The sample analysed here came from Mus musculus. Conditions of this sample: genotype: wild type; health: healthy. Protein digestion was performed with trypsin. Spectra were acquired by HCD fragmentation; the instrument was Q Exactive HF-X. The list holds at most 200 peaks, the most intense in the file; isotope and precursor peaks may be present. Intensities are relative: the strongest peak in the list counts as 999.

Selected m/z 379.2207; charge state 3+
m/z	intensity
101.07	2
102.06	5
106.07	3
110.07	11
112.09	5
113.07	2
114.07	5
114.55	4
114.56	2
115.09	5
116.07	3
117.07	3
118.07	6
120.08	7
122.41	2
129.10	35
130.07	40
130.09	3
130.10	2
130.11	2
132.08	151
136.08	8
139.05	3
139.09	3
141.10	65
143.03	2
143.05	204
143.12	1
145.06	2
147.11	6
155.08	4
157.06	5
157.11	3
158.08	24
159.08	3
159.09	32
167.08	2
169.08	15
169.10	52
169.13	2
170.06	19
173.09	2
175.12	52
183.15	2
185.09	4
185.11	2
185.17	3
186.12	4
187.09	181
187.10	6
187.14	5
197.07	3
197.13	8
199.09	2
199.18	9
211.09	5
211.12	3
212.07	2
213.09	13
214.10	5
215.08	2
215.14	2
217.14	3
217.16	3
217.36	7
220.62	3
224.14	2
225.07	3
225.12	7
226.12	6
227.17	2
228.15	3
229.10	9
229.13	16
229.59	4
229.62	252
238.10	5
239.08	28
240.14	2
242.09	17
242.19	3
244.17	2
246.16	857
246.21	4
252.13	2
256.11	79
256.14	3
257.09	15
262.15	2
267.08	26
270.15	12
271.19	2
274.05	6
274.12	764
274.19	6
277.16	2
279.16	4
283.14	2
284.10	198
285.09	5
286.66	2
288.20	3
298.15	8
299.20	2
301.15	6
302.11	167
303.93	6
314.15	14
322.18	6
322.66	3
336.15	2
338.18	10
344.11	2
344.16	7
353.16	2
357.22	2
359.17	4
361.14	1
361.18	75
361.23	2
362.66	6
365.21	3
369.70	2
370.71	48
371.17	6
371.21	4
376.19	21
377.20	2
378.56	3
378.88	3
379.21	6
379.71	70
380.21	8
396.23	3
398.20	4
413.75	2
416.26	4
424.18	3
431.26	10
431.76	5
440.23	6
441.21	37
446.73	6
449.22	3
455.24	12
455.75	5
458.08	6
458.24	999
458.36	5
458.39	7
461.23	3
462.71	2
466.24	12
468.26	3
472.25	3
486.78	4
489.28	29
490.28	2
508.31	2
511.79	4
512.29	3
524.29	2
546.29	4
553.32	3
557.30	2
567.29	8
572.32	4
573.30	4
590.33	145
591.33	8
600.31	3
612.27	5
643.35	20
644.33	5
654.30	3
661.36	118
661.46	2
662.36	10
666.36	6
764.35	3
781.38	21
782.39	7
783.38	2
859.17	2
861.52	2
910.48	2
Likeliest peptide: IIKDVTQYR
Estimated confidence: 0.90
Lower-ranked matches: nothing close
Formula: C51H86N14O15
Calculated mass: 1134.6397 Da
Precursor error: +0.5 ppm
Cleavages seen: 8 of 8
Order not fixed by the main ion series: none
Identified fragments: 101.07 = imm. Q | 112.09 = imm. R-NH3 | 136.08 = imm. Y | 157.11 = y1-H2O | 169.13 = b3-H2O²⁺ | 175.12 = y1 | 199.18 = a2 | 227.17 = b2 | 338.18 = y2 | 446.73 = y7-NH3²⁺ | 449.22 = y3-NH3 | 455.24 = y7²⁺ | 455.75 = y7²⁺ iso1 | 466.24 = y3 | 511.79 = y8²⁺ | 512.29 = y8²⁺ iso1 | 567.29 = y4 | 666.36 = y5 | 764.35 = y6-NH3 | 781.38 = y6 | 782.39 = y6 iso1